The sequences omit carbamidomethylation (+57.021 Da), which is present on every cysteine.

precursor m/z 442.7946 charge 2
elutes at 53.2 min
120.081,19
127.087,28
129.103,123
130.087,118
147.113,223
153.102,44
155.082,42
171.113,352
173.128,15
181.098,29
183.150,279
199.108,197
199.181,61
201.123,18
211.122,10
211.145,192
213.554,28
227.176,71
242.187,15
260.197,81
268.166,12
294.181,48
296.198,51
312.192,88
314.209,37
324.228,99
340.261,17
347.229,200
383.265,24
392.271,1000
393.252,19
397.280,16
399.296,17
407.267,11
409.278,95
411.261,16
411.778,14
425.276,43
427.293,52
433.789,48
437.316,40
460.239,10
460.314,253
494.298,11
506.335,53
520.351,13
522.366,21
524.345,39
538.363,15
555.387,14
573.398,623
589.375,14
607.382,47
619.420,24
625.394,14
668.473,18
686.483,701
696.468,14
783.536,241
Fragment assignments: 147.113: y1 +K, 260.197: y2 +I, 347.229: y3 +S, 460.314: y4 +L, 573.398: y5 +L, 686.483: y6 +L, 783.536: y7 +P, 392.271: y7++, 199.108: b2 +TP, 312.192: b3 +L, 425.276: b4 +L, 538.363: b5 +L, 625.394: b6 +S, 129.103: y1-H2O, 130.087: y1-NH3, 242.187: y2-H2O, 555.387: y5-H2O, 668.473: y6-H2O, 383.265: y7-H2O++, 181.098: b2-H2O, 294.181: b3-H2O, 407.267: b4-H2O, 520.351: b5-H2O, 607.382: b6-H2O, 171.113: a2, 397.280: a4, 433.789: p-H2O++, 173.128: internal LS-CO, 183.150: internal PL-CO, 199.181: internal LL-CO, 201.123: internal LS, 211.145: internal PL, 227.176: internal LL, 296.198: internal LLS-H2O, 314.209: internal LLS, 324.228: internal PLL, 340.261: internal LLL, 427.293: internal LLLS, 437.316: internal PLLL, 524.345: internal PLLLS
Match: TPLLLSIK 99%
Modified residues: none; Formula: C42H77N9O11; Theoretical neutral mass: 883.5743 Da; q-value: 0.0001; Protein match: chitinase (chia.1, Q7ZVF1); Position in protein: 177-184; Protein's organism: Danio rerio; Residues the ladder does not order: none

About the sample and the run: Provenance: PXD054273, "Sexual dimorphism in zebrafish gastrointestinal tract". The sample under study is from Danio rerio. Sample details: material: gastrointestinal tract. The enzyme used for digestion was trypsin. The peptide ions were fragmented by HCD; the mass spectrometer was Q Exactive HF.